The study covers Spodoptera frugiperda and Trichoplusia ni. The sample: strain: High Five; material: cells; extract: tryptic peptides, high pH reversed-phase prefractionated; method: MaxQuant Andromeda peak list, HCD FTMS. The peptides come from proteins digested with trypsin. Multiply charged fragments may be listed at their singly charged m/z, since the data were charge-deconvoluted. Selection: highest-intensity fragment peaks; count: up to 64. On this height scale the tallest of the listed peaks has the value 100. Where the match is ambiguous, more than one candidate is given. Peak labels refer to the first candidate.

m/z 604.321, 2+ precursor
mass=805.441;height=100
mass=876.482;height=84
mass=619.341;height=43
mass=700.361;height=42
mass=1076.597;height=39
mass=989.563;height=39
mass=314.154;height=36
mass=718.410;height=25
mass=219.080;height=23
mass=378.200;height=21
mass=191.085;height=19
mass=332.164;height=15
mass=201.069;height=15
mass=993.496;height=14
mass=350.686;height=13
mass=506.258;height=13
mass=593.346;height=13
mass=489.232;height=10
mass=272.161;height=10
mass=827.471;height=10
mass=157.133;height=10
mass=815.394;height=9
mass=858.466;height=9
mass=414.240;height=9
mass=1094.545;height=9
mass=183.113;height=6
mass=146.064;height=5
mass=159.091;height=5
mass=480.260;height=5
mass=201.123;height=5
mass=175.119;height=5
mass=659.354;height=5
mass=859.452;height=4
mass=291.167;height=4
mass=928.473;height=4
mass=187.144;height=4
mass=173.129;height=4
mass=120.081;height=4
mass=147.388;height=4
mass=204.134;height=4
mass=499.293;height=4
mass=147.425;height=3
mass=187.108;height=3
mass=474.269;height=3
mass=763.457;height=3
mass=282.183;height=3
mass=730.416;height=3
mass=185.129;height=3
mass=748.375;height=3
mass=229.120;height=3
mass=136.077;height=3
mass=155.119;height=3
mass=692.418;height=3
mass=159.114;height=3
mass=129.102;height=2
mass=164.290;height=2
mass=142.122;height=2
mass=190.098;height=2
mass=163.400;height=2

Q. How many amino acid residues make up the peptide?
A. Length: 12 residues.

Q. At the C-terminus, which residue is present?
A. Residue: lysine (K).

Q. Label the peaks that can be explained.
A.
204.134: y2 +GK
291.167: y3 +S
378.200: y4 +S
506.258: y5 +Q
619.341: y6 +L
718.410: y7 +V
805.441: y8 +S
876.482: y9 +A
989.563: y10 +L
1076.597: y11 +S
219.080: b2 +MS
332.164: b3 +L
129.102: y1-18
187.108: y2-17
489.232: y5-17
858.466: y9-18
859.452: y9-17
201.069: b2-18
314.154: b3-18
191.085: a2
157.133: int(LA-28)
173.129: int(SL-28)
183.113: int(SL-18)
185.129: int(LA)
201.123: int(SL)
272.161: int(SLA)

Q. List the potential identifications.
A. MSLASVLQSSGK
Estimated probability: 99%

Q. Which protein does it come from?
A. Protein lin-54 homolog isoform X1 (LOC113507636, A0A7E5X0W9, Trichoplusia ni), residues 201 to 212.